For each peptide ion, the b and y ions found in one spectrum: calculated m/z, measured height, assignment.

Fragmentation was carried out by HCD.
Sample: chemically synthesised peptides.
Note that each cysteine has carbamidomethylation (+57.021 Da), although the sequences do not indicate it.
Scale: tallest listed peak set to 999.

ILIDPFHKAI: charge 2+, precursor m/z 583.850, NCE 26
132.102;80 "y_1"
203.139;50 "y_2"
227.175;999 "b_2"
331.234;90 "y_3"
340.259;110 "b_3"
356.711;210 "y_6++"
414.224;70 "y_7++"
455.286;210 "b_4"
468.293;100 "y_4"
470.766;519 "y_8++"
482.784;50 "b_8++"
527.308;410 "y_9++"
615.361;40 "y_5"
712.414;889 "y_6"
827.441;539 "y_7"
836.466;70 "b_7"
940.525;869 "y_8"
964.561;70 "b_8"
1053.609;190 "y_9"

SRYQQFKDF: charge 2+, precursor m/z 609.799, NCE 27
166.086;30 "y_1"
244.140;20 "b_2"
281.113;100 "y_2"
332.164;30 "b_5++"
405.698;10 "b_6++"
407.204;20 "b_3"
409.208;130 "y_3"
469.746;50 "b_7++"
527.259;999 "b_8++"
535.262;110 "b_4"
556.277;60 "y_4"
663.321;310 "b_5"
684.335;20 "y_5"
810.389;579 "b_6"
938.484;180 "b_7"
975.457;20 "y_7"
1053.511;20 "b_8"

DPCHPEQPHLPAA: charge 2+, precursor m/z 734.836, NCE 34
161.092;60 "y_2"
213.087;40 "b_2"
258.145;999 "y_3"
371.229;120 "y_4"
373.118;130 "b_3"
432.669;110 "b_7++"
481.195;50 "b_8++"
508.288;60 "y_5"
510.177;210 "b_4"
549.725;300 "b_9++"
605.341;70 "y_6"
606.267;50 "b_10++"
607.229;20 "b_5"
677.322;50 "y_12++"
690.312;20 "b_12++"
733.399;20 "y_7"
736.272;60 "b_6"
864.331;370 "b_7"
959.495;80 "y_9"
961.383;70 "b_8"
1098.442;100 "b_9"
1211.526;60 "b_10"

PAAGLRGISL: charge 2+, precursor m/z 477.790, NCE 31
132.102;70 "y_1"
169.097;360 "b_2"
219.134;90 "y_2"
240.134;70 "b_3"
297.156;20 "b_4"
312.185;40 "b_7++"
368.727;20 "b_8++"
412.243;40 "b_9++"
545.341;40 "y_5"
566.341;20 "b_6"
623.362;20 "b_7"
658.425;40 "y_6"
715.446;300 "y_7"
736.446;70 "b_8"
786.483;999 "y_8"
823.478;50 "b_9"
857.520;999 "y_9"

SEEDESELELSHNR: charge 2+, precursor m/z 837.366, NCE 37
175.119;210 "y_1"
217.082;999 "b_2"
289.162;240 "y_2"
346.124;180 "b_3"
426.221;290 "y_3"
434.735;20 "y_7++"
461.151;200 "b_4"
513.253;609 "y_4"
590.194;80 "b_5"
626.337;609 "y_5"
677.226;40 "b_6"
755.379;619 "y_6"
868.464;619 "y_7"
997.506;380 "y_8"
1084.538;719 "y_9"
1213.581;250 "y_10"
1328.608;270 "y_11"
1457.650;140 "y_12"